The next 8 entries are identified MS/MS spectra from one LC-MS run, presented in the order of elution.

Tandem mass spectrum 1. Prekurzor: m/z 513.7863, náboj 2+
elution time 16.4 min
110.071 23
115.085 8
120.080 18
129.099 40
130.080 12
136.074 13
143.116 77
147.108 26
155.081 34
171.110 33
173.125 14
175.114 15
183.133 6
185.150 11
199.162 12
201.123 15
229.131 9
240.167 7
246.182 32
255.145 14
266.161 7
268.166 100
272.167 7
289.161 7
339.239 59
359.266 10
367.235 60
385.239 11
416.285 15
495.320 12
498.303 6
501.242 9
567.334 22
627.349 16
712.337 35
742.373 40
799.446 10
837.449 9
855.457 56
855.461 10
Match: AVLDELTHK isolated at M+1, probability 99%
PTMs: none; Calculated mass: 1024.5553 Da; Order taken from the database: A1-V2, L6-K9
Annotated peaks:
* 498.30 = y4
* 627.35 = y5 +E
* 742.37 = y6 +D
* 855.46 = y7 +L
* 171.11 = b2 +AV
* 266.16 = y2-H2O
* 837.45 = y7-H2O
* 143.12 = a2
* 110.07 = H immonium

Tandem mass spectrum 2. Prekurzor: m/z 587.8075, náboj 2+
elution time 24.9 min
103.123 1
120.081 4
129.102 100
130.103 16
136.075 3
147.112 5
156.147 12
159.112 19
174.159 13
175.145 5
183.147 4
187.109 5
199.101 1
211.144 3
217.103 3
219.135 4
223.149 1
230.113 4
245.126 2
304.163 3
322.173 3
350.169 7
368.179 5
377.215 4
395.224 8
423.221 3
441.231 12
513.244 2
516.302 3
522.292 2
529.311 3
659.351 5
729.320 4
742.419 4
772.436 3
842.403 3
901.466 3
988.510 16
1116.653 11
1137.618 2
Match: SVSEIHDFLK, probability 95%
PTMs: none; Calculated mass: 1173.6030 Da; Order taken from the database: S1-V2, S3-E4, D7-L9
Annotated peaks:
* 147.11 = y1 +K
* 522.29 = y4 +DFL
* 659.35 = y5 +H
* 772.44 = y6 +I
* 988.51 = y8 +SE
* 187.11 = b2 +SV
* 129.10 = y1-H2O
* 159.11 = a2
* 513.24 = internal IHDF
* 120.08 = F immonium

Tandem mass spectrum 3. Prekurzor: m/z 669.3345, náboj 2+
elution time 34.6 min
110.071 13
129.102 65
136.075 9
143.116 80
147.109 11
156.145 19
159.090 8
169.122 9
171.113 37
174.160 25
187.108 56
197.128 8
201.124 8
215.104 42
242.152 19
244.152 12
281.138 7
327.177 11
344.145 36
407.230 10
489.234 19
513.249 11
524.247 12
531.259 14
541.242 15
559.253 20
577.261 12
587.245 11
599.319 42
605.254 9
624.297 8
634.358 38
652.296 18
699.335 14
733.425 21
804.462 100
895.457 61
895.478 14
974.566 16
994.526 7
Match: DVEVPVYEYPK, probability 99%
PTMs: none; Calculated mass: 1336.6551 Da; Order taken from the database: D1-V2, P5-V6, Y7-E8, Y9-K11
Annotated peaks:
* 407.23 = y3 +YPK
* 699.34 = y5 +YE
* 895.46 = y7 +PV
* 994.53 = y8 +V
* 215.10 = b2 +DV
* 344.15 = b3 +E
* 129.10 = y1-H2O
* 187.11 = a2
* 489.23 = internal PVYE
* 652.30 = internal PVYEY
* 136.08 = Y immonium

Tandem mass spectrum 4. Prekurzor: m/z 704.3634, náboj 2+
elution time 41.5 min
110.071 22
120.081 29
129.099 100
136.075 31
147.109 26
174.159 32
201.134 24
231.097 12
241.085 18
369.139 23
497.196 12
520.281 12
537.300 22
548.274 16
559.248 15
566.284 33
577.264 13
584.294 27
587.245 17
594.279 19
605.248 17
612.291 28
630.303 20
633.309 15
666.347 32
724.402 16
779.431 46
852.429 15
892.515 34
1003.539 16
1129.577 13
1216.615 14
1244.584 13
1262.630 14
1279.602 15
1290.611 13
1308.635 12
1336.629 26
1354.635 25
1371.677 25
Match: EEQQLLENYLK isolated at M+1, probability 90%
PTMs: none; Calculated mass: 1405.7089 Da; Order taken from the database: E1-Q4, N8-K11
Annotated peaks:
* 537.30 = y4
* 666.35 = y5 +E
* 779.43 = y6 +L
* 892.52 = y7 +L
* 520.28 = y4-NH3
* 1003.54 = y8-NH3
* 241.09 = b2-H2O
* 369.14 = b3-H2O
* 497.20 = b4-H2O
* 231.10 = a2
* 136.08 = Y immonium

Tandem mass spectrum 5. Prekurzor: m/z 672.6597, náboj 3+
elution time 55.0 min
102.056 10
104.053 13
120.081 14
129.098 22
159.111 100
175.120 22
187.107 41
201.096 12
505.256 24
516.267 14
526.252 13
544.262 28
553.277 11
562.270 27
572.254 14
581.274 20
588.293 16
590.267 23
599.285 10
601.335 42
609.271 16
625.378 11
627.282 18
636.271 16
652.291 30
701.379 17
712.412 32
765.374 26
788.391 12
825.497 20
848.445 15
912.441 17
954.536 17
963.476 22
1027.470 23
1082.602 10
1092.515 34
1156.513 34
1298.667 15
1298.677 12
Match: EAMQAWSEQELSSLIHR isolated at M+1, probability 90%
PTMs: none; Calculated mass: 2013.9578 Da; Order taken from the database: E1-W6, S7-E8, S13-H16
Annotated peaks:
* 175.12 = y1 +R
* 625.38 = y5
* 712.41 = y6 +S
* 825.50 = y7 +L
* 954.54 = y8 +E
* 1082.60 = y9 +Q
* 1298.67 = y11 +SE
* 102.06 = a1
* 104.05 = M immonium

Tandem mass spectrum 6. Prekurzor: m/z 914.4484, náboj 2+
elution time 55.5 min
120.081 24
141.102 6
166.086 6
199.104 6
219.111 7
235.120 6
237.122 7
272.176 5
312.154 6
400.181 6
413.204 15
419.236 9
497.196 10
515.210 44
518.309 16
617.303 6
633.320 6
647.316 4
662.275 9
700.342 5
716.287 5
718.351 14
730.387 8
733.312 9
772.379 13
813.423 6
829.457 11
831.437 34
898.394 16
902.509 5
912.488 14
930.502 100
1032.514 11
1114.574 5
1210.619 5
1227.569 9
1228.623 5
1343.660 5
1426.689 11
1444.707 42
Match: TPVDPHAIVPSNTDFAF, probability 99%
PTMs: none; Calculated mass: 1826.8839 Da; Order taken from the database: T1-P2, V3-D4, P5-H6, P10-S11, T13-D14
Annotated peaks:
* 166.09 = y1 +F
* 237.12 = y2 +A
* 898.39 = y8
* 199.10 = b2 +TP
* 413.20 = b4 +VD
* 647.32 = b6 +PH
* 718.35 = b7 +A
* 831.44 = b8 +I
* 930.50 = b9 +V
* 1114.57 = b11 +PS
* 1228.62 = b12 +N
* 1444.71 = b14 +TD
* 219.11 = y2-H2O
* 700.34 = b7-H2O
* 813.42 = b8-H2O
* 912.49 = b9-H2O
* 1210.62 = b12-H2O
* 1426.69 = b14-H2O
* 902.51 = a9
* 235.12 = internal PH
* 312.15 = internal PVD
* 400.18 = internal PSNT
* 419.24 = internal PHAI
* 515.21 = internal PSNTD
* 518.31 = internal PHAIV
* 617.30 = internal PVDPHA
* 662.28 = internal PSNTDF
* 120.08 = F immonium

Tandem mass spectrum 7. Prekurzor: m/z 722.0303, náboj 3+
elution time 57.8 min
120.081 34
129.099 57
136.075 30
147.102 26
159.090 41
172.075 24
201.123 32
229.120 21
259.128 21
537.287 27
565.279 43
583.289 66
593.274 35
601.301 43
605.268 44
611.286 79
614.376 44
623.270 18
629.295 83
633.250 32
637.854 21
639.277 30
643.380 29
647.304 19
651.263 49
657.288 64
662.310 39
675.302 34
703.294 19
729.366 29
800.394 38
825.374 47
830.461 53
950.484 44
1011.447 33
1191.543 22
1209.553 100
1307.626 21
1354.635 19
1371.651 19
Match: GNITDVAIAVPTWYTEEQR isolated at M+1, probability 90%
PTMs: none; Calculated mass: 2162.0644 Da; Order taken from the database: G1-V10, P11-T12, T15-R19
Annotated peaks:
* 662.31 = y5
* 825.37 = y6 +Y
* 1011.45 = y7 +W
* 1209.55 = y9 +PT
* 1191.54 = y9-H2O
* 136.08 = Y immonium
* 159.09 = W immonium

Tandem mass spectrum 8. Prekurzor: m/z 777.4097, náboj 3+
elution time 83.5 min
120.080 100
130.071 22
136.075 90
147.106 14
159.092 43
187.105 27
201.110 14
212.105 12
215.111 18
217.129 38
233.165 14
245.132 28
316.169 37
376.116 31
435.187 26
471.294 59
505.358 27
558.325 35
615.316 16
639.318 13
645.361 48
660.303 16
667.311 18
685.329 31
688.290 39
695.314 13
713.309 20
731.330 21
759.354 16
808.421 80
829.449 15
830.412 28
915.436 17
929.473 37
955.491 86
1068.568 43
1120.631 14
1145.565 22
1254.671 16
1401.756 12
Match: IMAVAESQVFSVLFYSSPNLK, probability 99%
PTMs: none; Calculated mass: 2329.2028 Da; Order taken from the database: I1-M2, V4-E6, S7-Q8, S11-V12, P18-K21
Annotated peaks:
* 471.29 = y4
* 558.33 = y5 +S
* 645.36 = y6 +S
* 808.42 = y7 +Y
* 955.49 = y8 +F
* 1068.57 = y9 +L
* 1254.67 = y11 +SV
* 1401.76 = y12 +F
* 245.13 = b2 +IM
* 316.17 = b3 +A
* 615.32 = b6 +VAE
* 830.41 = b8 +SQ
* 929.47 = b9 +V
* 1145.57 = b11-H2O
* 212.11 = internal PN
* 435.19 = internal YSSP
* 120.08 = F immonium
* 136.08 = Y immonium

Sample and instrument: Digestion was done with trypsin.